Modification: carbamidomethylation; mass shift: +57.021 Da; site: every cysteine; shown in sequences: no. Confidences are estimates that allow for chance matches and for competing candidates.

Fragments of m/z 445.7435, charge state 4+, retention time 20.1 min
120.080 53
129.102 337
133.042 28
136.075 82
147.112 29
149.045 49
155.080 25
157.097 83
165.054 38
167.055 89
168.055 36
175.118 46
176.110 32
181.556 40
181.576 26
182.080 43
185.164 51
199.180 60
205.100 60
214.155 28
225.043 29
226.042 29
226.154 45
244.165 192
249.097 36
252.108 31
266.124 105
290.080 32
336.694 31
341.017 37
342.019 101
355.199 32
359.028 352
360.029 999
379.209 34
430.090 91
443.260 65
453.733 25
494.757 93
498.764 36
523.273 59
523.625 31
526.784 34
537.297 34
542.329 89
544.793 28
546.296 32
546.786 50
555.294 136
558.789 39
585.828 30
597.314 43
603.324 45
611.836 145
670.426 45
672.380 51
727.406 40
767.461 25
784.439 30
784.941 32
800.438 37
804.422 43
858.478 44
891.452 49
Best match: HQIGSGKCEIKVAQPK (90%)
Chemical formula: C76H130N24O23S | Matched intensity: 21% | Bond coverage: 7 of 15 | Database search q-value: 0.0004 | Taxon: Homo sapiens | Observed mass: 1778.945 Da | Cleavage: one end was not made by the enzyme
Peak identities:
120.080 53 ?
129.102 337 y1-18
133.042 28 immonium C(cam)
136.075 82 ?
147.112 29 y1
149.045 49 ?
155.080 25 ?
157.097 83 ?
165.054 38 ?
167.055 89 ?
168.055 36 ?
175.118 46 ?
176.110 32 ?
181.556 40 ?
181.576 26 ?
182.080 43 ?
185.164 51 ?
199.180 60 ?
205.100 60 ?
214.155 28 ?
225.043 29 ?
226.042 29 ?
226.154 45 y2-18
244.165 192 y2
249.097 36 b2-17
252.108 31 ?
266.124 105 b2
290.080 32 ?
336.694 31 ?
341.017 37 ?
342.019 101 ?
355.199 32 y3-17
359.028 352 ?
360.029 999 ?
379.209 34 b3
430.090 91 ?
443.260 65 y4
453.733 25 ?
494.757 93 ?
498.764 36 ?
523.273 59 ?
523.625 31 ?
526.784 34 ?
537.297 34 ?
542.329 89 y5
544.793 28 ?
546.296 32 ?
546.786 50 ?
555.294 136 ?
558.789 39 ?
585.828 30 ?
597.314 43 ?
603.324 45 ?
611.836 145 ?
670.426 45 y6
672.380 51 ?
727.406 40 ?
767.461 25 ?
784.439 30 ?
784.941 32 ?
800.438 37 ?
804.422 43 ?
858.478 44 ?
891.452 49 ?

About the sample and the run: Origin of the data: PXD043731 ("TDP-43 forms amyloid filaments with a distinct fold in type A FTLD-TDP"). Sampled organism(s): Homo sapiens. Protease: chymotrypsin. Spectra from Orbitrap Eclipse, fragmentation method HCD.